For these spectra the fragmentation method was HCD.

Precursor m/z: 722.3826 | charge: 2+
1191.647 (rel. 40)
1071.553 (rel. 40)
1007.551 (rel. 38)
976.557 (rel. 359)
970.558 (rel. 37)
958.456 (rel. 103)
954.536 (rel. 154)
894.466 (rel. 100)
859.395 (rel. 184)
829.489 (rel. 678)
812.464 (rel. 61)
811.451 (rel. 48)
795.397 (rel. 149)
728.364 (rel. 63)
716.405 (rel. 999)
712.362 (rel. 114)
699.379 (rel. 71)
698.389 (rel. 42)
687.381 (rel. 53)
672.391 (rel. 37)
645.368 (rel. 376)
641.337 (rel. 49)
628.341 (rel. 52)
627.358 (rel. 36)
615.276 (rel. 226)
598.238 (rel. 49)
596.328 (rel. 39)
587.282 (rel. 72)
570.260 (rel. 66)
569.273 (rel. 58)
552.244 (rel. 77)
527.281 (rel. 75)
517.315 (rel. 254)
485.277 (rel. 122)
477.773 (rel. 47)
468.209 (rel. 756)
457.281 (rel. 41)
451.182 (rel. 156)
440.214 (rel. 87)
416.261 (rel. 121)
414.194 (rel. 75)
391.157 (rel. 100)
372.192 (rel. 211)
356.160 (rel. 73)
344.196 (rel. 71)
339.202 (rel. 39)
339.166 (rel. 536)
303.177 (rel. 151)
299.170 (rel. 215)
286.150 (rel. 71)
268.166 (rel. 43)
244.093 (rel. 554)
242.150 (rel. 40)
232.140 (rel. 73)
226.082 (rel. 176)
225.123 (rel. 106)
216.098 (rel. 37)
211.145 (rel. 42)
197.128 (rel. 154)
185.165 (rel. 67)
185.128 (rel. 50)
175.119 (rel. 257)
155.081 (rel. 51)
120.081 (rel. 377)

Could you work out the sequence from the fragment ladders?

The neutral mass of the precursor (m/z 722.3826, 2+) is 1442.751 Da.

With water plus a proton (19.018) as the starting point, the y ladder from the C-terminus reads:
y1 175.119: +156.101 = R
y2 303.177: +128.058 = Q
y3 416.261: +113.084 = L/I
y5 645.368: +229.107 = perhaps Q + T (order unknown)
y6 716.405: +71.037 = A
y7 829.489: +113.084 = L/I
y8 976.557: +147.068 = F
From the last y ion to the whole peptide (MH+): 467.20 = an unassigned stretch

Starting from a proton (1.007), the b series reads from the N-terminus:
b 225.123: +224.116 = an unassigned stretch
b 339.166: +114.043 = N
b 468.209: +129.043 = E
b 615.276: +147.067 = F
b 728.364: +113.088 = L/I

Reading, N- to C-terminus: [224.116]NEFLA[229.107]LQR (unresolved stretches are given as masses). I and L are not distinguished.

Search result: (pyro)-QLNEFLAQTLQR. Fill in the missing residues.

224.116 = (pyro)-QL (calculated 224.116)
229.107 = QT (calculated 229.106)
Peptide mass: 1442.752 Da (calculated).

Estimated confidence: 99%
Assignments:
120.08,imm(F)
175.12,y1
185.13,int(LA)
197.13,a2
216.10,int(NE-CO)
225.12,b2
226.08,int(NE-H2O)
242.15,int(LQ)
244.09,int(NE)
286.15,y2-NH3
303.18,y2
339.17,b3
416.26,y3
440.21,a4
451.18,b4-NH3
468.21,b4
587.28,a5
615.28,b5
627.36,y5-H2O
628.34,y5-NH3
645.37,y5
698.39,y6-H2O
699.38,y6-NH3
716.41,y6
728.36,b6
812.46,y7-NH3
829.49,y7
976.56,y8